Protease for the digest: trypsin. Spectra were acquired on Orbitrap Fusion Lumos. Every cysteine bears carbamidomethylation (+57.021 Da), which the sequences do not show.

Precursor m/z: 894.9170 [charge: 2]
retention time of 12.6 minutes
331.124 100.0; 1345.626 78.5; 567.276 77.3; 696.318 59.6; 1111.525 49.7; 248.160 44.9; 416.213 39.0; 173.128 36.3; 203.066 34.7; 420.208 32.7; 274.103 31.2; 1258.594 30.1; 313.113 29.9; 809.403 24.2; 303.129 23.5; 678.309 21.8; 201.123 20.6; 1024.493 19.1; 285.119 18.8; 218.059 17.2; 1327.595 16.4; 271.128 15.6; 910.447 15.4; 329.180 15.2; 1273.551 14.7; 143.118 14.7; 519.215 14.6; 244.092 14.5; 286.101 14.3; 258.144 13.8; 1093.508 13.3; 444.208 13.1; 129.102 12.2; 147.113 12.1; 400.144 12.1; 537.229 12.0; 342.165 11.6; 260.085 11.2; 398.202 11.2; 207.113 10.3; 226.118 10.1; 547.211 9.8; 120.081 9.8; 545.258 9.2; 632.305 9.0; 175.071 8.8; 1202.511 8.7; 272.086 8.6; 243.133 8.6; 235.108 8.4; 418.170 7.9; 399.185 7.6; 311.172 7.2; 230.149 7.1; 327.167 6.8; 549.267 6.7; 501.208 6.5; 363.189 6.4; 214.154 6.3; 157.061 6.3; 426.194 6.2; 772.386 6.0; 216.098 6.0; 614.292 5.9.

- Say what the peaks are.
  147.113 is y1, 248.160 is y2, 363.189 is y3, 420.208 is y4, 567.276 is y5, 696.318 is y6, 809.403 is y7, 910.447 is y8, 1024.493 is y9, 1111.525 is y10, 1258.594 is y11, 1345.626 is y12, 203.066 is b2, 274.103 is b3, 331.124 is b4, 444.208 is b5, 678.309 is b7, 1093.508 is b11, 129.102 is y1-H2O, 230.149 is y2-H2O, 549.267 is y5-H2O, 313.113 is b4-H2O, 426.194 is b5-H2O, 175.071 is a2, 303.129 is a4, 416.213 is a5, 173.128 is int(IS-CO), 201.123 is int(IS), 207.113 is int(SF-CO), 216.098 is int(NT), 235.108 is int(SF), 243.133 is int(IE), 244.092 is int(DAG), 258.144 is int(GIS), 311.172 is int(NTI-H2O), 329.180 is int(NTI), 120.081 is imm(F)

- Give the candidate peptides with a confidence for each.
  * SDAGISFSNTIEFGDTK (0.99)